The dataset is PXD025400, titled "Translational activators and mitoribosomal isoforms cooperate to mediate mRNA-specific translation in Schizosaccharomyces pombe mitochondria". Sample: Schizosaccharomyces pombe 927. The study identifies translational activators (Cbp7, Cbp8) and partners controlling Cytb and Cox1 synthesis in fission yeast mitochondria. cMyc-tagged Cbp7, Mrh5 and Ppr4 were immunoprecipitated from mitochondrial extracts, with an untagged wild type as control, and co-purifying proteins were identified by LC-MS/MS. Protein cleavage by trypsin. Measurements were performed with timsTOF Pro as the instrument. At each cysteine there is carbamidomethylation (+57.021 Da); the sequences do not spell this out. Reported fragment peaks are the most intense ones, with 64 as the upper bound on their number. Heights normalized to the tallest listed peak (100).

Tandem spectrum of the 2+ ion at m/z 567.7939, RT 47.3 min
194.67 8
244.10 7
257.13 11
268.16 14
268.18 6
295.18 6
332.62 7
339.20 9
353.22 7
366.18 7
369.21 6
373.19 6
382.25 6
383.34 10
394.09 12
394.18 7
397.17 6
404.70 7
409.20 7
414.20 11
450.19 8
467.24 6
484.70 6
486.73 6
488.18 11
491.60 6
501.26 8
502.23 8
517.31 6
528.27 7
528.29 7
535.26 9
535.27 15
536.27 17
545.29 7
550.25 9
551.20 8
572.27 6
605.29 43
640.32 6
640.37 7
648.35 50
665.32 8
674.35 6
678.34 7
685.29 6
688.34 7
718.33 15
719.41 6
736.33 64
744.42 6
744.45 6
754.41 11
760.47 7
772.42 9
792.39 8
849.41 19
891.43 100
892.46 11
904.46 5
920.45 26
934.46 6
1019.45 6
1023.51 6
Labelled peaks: 268.16 is b3-H2O | 373.19 is internal-ALMG | 605.29 is y7 | 718.33 is y8-H2O | 736.33 is y8 | 849.41 is y9 | 920.45 is y10
Best match: LTALMGESGAGK, 90%
PTMs: none
Calculated mass: 1133.5751 Da
Cleavages seen: 4 of 11
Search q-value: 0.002
From protein: Brefeldin A resistance protein (bfr1, P41820)
Position in protein: 913-924
Organism: Schizosaccharomyces pombe